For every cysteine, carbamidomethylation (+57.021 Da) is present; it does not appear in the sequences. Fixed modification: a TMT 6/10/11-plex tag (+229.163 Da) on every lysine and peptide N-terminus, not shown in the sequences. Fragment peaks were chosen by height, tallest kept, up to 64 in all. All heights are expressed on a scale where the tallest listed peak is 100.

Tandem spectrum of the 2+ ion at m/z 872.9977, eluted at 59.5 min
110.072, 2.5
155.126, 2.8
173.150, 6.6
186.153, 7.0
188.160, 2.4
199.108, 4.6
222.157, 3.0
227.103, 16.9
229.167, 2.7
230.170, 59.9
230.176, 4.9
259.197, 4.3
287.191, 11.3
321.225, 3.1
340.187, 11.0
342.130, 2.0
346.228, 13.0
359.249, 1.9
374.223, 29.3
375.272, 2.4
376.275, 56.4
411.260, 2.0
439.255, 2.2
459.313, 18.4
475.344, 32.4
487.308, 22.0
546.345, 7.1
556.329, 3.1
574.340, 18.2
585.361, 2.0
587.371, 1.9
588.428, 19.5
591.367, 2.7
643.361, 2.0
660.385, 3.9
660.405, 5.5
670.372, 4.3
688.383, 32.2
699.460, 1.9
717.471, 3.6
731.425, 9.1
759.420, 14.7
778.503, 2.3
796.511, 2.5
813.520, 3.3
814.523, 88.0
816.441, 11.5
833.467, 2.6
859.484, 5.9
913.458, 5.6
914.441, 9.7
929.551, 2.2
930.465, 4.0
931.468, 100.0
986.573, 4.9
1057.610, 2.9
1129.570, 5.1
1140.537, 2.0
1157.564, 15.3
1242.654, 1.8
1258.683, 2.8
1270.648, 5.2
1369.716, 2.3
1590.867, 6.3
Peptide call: GSLSNAGDPEIVK
Estimated probability: 0.99
Alternative assignments: none
Modified residues: only the fixed ones | Formula: C70[13C]8H131N17[15N]2O25 | Calculated monoisotopic mass: 1743.9773 Da | Backbone bonds with an ion: 12 of 12 | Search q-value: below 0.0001 | Taxon: Homo sapiens | Observed mass: 1743.981 Da | Order not shown by the fragments: none
Peak assignments: 199.11 is internal PE-CO, 227.10 is internal PE, 230.17 is whole tag, 259.20 is a_1, 287.19 is b_1, 340.19 is internal PEI, 342.13 is internal DPE, 346.23 is a_2, 359.25 is y_1-NH3, 374.22 is b_2, 376.28 is y_1, 439.26 is internal PEIV, 459.31 is a_3, 475.34 is y_2, 487.31 is b_3, 546.35 is a_4, 556.33 is b_4-H2O, 574.34 is b_4, 588.43 is y_3, 660.39 is a_5, 670.37 is b_5-H2O, 688.38 is b_5, 699.46 is y_4-H2O, 717.47 is y_4, 731.43 is a_6, 759.42 is b_6, 796.51 is y_5-H2O, 814.52 is y_5, 816.44 is b_7, 913.46 is b_8-H2O, 914.44 is b_8-NH3, 929.55 is y_6, 931.47 is b_8, 986.57 is y_7, 1057.61 is y_8, 1129.57 is a_10, 1140.54 is b_10-NH3, 1157.56 is b_10, 1242.65 is a_11, 1258.68 is y_10, 1270.65 is b_11, 1369.72 is b_12

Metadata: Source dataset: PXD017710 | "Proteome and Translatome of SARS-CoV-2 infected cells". Derived from Homo sapiens. Human cells were infected with SARS-CoV-2 and their proteome and translatome were profiled at 2, 6, 10 and 24 hours after infection. Samples were multiplexed with TMT labelling, with a bridge channel of control sample, and the pooled multiplex was fractionated by high-pH reversed-phase chromatography. Conditions of this sample: run type: fraction series; material: cells; fraction: 3. The proteins had been digested by trypsin. MS instrument: Q Exactive HF | fragmentation: HCD.